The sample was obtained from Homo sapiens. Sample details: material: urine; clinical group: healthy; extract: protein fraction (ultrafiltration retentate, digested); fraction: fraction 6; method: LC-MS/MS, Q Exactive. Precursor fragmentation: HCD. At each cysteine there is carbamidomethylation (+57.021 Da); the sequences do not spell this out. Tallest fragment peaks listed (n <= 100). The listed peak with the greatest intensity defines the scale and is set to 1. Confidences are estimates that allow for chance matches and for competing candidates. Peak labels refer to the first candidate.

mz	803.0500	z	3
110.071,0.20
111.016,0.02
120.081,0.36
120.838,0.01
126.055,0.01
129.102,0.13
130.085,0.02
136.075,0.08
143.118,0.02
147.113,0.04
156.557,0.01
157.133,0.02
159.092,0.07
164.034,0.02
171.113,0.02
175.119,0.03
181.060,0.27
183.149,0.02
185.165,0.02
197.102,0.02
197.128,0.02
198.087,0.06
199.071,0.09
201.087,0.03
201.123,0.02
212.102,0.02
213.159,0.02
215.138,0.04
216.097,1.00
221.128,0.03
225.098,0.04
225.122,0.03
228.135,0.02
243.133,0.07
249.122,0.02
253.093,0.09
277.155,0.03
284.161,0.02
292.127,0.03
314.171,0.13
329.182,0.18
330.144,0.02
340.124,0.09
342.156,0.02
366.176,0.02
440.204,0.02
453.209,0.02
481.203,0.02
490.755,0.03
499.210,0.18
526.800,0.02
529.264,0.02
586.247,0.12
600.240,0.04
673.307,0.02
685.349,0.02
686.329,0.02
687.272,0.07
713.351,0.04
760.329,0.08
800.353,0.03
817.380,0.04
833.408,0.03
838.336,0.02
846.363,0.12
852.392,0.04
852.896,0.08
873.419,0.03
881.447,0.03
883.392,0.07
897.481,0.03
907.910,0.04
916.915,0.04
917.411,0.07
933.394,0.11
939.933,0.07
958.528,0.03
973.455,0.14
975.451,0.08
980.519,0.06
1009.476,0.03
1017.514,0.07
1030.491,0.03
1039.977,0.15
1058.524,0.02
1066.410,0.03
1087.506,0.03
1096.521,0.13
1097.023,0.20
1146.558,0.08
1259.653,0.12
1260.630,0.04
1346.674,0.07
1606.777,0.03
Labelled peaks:
m/z 499.210: y4
m/z 586.247: y5 +S
m/z 846.363: y7 +PY
m/z 933.394: y8 +S
m/z 883.392: y14++
m/z 939.933: y15++ +I
m/z 975.451: y16++ +A
m/z 1039.977: y17++ +E
m/z 1096.521: y18++ +L
m/z 216.097: b2 +SQ
m/z 329.182: b3 +L
m/z 529.264: b5 +EA
m/z 481.203: y4-H2O
m/z 1087.506: y18-H2O++
m/z 198.087: b2-H2O
m/z 199.071: b2-NH3
m/z 197.102: int. SH-CO
m/z 201.087: int. EA
m/z 215.138: int. LE-CO
m/z 225.098: int. SH
m/z 225.122: int. LE-H2O
m/z 243.133: int. LE
m/z 253.093: int. HD
m/z 314.171: int. LEA
m/z 340.124: int. SHD
m/z 366.176: int. HDL
m/z 453.209: int. SHDL
m/z 600.240: int. PYSHD
m/z 110.071: Imm-H
m/z 120.081: Imm-F
m/z 136.075: Imm-Y
m/z 159.092: Imm-W
m/z 1097.023: y18++ isotope
Candidate sequences:
1. SQLEAIFLRDWDSPYSHDLD (0.90)
Modifications: none | Elemental formula: C108H155N27O36 | Error: +6.4 ppm | Measured neutral mass: 2406.128 Da | Order taken from the database: S1-Q2, F7-D12, P14-Y15, H17-D20